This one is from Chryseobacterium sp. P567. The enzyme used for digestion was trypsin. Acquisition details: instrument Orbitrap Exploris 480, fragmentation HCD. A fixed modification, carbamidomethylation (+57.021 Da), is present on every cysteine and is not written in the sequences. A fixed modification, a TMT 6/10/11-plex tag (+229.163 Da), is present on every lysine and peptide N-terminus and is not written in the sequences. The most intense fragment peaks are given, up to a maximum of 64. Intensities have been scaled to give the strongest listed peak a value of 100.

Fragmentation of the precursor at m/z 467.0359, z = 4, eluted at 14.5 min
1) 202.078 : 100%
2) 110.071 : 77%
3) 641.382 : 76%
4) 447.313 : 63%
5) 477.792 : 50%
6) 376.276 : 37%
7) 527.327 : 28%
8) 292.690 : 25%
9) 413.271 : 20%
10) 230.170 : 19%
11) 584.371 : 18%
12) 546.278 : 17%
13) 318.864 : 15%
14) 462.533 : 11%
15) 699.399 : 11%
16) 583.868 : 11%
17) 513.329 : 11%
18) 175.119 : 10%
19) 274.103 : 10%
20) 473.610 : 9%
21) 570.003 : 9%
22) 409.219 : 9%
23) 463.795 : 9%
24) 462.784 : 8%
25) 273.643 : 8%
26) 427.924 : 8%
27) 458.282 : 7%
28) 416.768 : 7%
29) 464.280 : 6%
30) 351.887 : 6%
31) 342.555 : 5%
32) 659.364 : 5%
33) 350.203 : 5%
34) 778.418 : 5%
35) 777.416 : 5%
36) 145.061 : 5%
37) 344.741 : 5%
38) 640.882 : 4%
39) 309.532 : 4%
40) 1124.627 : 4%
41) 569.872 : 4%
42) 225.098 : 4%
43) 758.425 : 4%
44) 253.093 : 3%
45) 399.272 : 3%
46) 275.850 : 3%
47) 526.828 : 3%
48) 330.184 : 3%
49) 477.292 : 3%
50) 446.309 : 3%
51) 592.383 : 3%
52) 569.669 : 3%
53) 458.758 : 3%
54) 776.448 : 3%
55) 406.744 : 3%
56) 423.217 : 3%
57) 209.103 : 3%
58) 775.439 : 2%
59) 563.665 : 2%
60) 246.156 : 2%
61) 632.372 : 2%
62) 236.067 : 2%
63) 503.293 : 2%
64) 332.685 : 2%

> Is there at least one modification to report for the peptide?
Affirmative: deamidation on N7.

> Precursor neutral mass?
Subtract 1.00728 from the m/z and multiply the result by 4: 1864.114 Da.

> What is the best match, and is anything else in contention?
TKHEVIN(+0.98)HAK [confident]

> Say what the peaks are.
* 110.071 = H immonium
* 641.382 = b7^2
* 447.313 = y2
* 477.792 = b4^2
* 376.276 = y1
* 527.327 = b5^2
* 292.690 = y3^2
* 413.271 = b3^2
* 230.170 = intact tag
* 584.371 = y3
* 318.864 = b4^3
* 462.533 = precursor-H2O^4
* 699.399 = y4
* 583.868 = b6^2
* 473.610 = b8^3
* 462.784 = precursor-NH3^4
* 427.924 = b7^3
* 351.887 = b5^3
* 350.203 = y4^2
* 344.741 = b2^2
* 225.098 = int N(+0.98)H-CO
* 253.093 = int N(+0.98)H
* 275.850 = b3^3
* 406.744 = y5^2
* 209.103 = int HA
* 632.372 = b7-H2O^2

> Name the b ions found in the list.
b2, b3, b4, b5, b6, b7 and b8.

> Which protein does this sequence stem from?
CT398-like coiled coil hairpin domain-containing protein (EG352_21950, A0A1Z3VYE5, Chryseobacterium indologenes), residues 70 to 79; the same sequence is also encoded elsewhere (other genes: 3).

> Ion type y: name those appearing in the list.
y1, y2, y3, y4 and y5.